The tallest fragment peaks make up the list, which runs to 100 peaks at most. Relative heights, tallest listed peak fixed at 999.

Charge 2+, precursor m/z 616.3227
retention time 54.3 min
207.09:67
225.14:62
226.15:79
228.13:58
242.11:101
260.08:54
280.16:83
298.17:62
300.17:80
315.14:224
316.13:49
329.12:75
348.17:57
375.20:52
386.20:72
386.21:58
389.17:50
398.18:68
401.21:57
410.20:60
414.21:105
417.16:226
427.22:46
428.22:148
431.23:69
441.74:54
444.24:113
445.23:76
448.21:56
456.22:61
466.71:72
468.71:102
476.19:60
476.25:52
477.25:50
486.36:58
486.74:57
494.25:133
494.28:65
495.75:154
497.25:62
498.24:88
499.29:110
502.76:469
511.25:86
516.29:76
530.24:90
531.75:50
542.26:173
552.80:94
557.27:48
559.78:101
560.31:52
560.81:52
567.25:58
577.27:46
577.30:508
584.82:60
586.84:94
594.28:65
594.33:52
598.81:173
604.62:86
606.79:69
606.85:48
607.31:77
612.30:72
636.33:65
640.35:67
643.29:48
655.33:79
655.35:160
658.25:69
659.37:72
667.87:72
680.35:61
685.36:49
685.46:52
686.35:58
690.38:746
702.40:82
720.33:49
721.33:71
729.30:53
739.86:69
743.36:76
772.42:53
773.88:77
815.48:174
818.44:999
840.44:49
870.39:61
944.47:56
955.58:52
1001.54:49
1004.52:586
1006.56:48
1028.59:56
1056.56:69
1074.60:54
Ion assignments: 476.25 y_4, 577.30 y_5 +T, 690.38 y_6 +I, 818.44 y_7 +Q, 1004.52 y_8 +W, 502.76 y_8^2, 228.13 b_2 +[+57.0215]-GL, 414.21 b_3 +W, 542.26 b_4 +Q, 655.35 b_5 +I, 401.21 y_7-NH3^2, 494.25 y_8-NH3^2, 386.21 a_3, 607.31 p-H2O^2, 444.24 internal QITT
Hits:
  [+57.0215]-GLWQITTMPK | 65%

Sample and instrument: Digest: trypsin.